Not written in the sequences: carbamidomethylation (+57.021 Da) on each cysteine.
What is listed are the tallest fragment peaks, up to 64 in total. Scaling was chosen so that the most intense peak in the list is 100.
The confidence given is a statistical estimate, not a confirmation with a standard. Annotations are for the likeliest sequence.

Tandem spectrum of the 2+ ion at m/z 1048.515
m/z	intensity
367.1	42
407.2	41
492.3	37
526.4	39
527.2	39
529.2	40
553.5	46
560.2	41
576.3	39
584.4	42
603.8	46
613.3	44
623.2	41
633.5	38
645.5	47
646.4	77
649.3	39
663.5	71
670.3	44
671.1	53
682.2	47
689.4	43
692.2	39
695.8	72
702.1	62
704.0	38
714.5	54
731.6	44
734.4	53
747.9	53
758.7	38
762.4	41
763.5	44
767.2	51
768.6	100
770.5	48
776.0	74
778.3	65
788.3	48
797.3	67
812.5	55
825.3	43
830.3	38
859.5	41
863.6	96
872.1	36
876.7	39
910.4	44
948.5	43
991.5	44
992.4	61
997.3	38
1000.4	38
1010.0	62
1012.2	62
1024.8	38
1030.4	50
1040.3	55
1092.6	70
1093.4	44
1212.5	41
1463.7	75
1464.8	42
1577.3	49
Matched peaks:
* 663.5 = y6
* 863.6 = y8
* 991.5 = y9
* 1092.6 = y10
* 1463.7 = y13
* 633.5 = b6
* 762.4 = y7 or b7
* 1093.4 = y10 M+1
* 1464.8 = y13 M+1
Putative IDs:
1) AIN[+0.9840]GYIEEITQTVGQMAEK [65%]
Measured neutral mass: 2095.015 Da

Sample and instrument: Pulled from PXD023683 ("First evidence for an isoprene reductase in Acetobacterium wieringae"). Experimental condition: organism: enrichment culture (Acetobacterium wieringae and Comamonas sp.); material: cells; medium: H2/bicarbonate minimal medium; treatment: isoprene; time: 10 days. The sample was digested using trypsin. The instrument in this experiment was Orbitrap Fusion Lumos; ions were fragmented by HCD. The fragment scans are low resolution (about ±0.5 m/z).